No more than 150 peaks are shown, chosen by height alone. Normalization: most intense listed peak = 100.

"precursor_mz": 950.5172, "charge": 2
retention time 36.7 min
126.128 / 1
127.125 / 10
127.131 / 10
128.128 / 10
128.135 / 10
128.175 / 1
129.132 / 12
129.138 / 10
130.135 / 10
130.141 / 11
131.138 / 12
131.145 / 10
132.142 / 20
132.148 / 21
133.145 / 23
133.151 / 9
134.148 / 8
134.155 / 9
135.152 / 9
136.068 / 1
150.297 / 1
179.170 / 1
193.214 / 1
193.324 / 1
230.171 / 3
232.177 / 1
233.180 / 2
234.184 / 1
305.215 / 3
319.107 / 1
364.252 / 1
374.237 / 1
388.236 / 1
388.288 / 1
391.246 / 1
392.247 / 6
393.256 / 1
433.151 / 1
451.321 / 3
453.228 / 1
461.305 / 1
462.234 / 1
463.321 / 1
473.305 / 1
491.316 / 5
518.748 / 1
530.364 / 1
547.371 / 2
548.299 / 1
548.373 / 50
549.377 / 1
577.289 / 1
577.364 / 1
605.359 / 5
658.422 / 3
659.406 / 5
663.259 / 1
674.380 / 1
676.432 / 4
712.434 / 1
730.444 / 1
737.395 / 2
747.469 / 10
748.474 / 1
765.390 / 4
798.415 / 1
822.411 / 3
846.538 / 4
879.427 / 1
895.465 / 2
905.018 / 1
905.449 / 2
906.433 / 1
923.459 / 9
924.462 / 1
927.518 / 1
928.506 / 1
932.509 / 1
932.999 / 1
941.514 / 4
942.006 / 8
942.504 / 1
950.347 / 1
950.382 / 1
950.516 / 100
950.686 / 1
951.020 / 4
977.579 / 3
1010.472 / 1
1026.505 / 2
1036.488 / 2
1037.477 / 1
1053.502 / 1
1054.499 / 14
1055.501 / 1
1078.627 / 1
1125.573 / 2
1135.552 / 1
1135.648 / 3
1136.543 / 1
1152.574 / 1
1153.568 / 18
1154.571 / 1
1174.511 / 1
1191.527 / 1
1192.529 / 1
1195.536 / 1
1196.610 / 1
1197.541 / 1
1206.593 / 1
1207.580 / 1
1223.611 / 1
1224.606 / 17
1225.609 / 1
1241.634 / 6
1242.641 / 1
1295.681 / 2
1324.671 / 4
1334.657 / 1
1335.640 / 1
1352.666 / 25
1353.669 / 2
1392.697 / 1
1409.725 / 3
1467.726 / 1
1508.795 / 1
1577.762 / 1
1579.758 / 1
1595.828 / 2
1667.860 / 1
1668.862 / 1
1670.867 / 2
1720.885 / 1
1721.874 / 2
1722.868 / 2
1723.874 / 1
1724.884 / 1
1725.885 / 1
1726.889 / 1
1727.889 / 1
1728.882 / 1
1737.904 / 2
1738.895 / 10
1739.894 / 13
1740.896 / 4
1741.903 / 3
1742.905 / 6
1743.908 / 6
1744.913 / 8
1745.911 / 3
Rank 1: (+304.21)-SVNC(+57.02)GTMVAQPK(+304.21) - 99%
PTMs: a TMTpro tag on the N-terminus, carbamidomethylation on C4 and a TMTpro tag on K12; Backbone bonds with an ion: 11 of 11; Protein's organism: Mus musculus; Order not shown by the fragments: none
Annotated peaks: 126.128 -> reporter, 127.125 -> reporter, 127.131 -> reporter, 128.128 -> reporter, 128.135 -> reporter, 129.132 -> reporter, 129.138 -> reporter, 130.135 -> reporter, 130.141 -> reporter, 131.138 -> reporter, 131.145 -> reporter, 132.142 -> reporter, 132.148 -> reporter, 133.145 -> reporter, 133.151 -> reporter, 134.148 -> reporter, 134.155 -> reporter, 135.152 -> reporter, 305.215 -> tag ion, 319.107 -> internal-C(+57.02)GT, 364.252 -> a1+, 392.247 -> b1+, 433.151 -> internal-NC(+57.02)GT, 451.321 -> y1+, 463.321 -> a2+, 473.305 -> b2-H2O+, 491.316 -> b2+, 530.364 -> y2-H2O+, 548.373 -> y2+, 549.377 -> y2+ isotope, 577.364 -> a3+, 605.359 -> b3+, 658.422 -> y3-H2O+, 659.406 -> y3-NH3+, 676.432 -> y3+, 730.444 -> y4-NH3+, 737.395 -> a4+, 747.469 -> y4+, 748.474 -> y4+ isotope, 765.390 -> b4+, 822.411 -> b5+, 846.538 -> y5+, 895.465 -> a6+, 905.449 -> b6-H2O+, 906.433 -> b6-NH3+, 923.459 -> b6+, 924.462 -> b6+ isotope, 941.514 -> p-H2O++, 942.006 -> p-NH3++, 942.504 -> p-NH3++ isotope, 950.516 -> p++, 951.020 -> p++ isotope, 977.579 -> y6+, 1026.505 -> a7+, 1036.488 -> b7-H2O+, 1037.477 -> b7-NH3+, 1054.499 -> b7+, 1055.501 -> b7+ isotope, 1078.627 -> y7+, 1125.573 -> a8+, 1135.552 -> b8-H2O+, 1135.648 -> y8+, 1136.543 -> b8-NH3+, 1153.568 -> b8+, 1154.571 -> b8+ isotope, 1196.610 -> a9+, 1206.593 -> b9-H2O+, 1207.580 -> b9-NH3+, 1224.606 -> b9+, 1225.609 -> b9+ isotope, 1295.681 -> y9+, 1324.671 -> a10+, 1334.657 -> b10-H2O+, 1335.640 -> b10-NH3+, 1352.666 -> b10+, 1353.669 -> b10+ isotope, 1392.697 -> y10-NH3+, 1409.725 -> y10+, 1508.795 -> y11+

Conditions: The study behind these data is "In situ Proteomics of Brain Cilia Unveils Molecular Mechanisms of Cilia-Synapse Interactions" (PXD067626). Species sampled: Mus musculus. Experimental condition: extract: streptavidin-enriched biotinylated proteins; fraction: fraction 8. The protein sample was treated with trypsin for digestion. Precursor fragmentation: HCD.